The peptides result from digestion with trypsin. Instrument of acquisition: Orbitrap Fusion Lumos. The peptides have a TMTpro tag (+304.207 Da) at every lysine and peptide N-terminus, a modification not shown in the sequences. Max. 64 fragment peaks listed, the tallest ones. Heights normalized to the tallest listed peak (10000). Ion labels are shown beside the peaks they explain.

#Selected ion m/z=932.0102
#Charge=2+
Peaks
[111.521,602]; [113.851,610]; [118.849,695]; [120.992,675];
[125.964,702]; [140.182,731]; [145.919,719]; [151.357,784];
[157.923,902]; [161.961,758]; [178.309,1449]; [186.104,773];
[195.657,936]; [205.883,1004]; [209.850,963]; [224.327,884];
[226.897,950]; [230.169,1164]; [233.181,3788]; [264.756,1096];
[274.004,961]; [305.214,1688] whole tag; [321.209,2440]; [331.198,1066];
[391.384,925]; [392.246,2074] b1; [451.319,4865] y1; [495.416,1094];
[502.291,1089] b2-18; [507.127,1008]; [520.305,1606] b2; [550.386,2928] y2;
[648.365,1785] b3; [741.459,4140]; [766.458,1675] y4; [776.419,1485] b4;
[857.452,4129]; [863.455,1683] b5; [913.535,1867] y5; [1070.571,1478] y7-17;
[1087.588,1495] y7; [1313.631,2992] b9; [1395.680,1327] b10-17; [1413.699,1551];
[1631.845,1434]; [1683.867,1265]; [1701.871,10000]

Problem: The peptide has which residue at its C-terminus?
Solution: K (lysine).

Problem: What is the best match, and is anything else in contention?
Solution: SQQQSSFSQ(+0.98)VK
Est. probability: 0.98

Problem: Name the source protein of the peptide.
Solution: Svs2 protein (Semg1, Q3B802), residues 248 to 258; the same sequence is also encoded elsewhere (other genes: 1).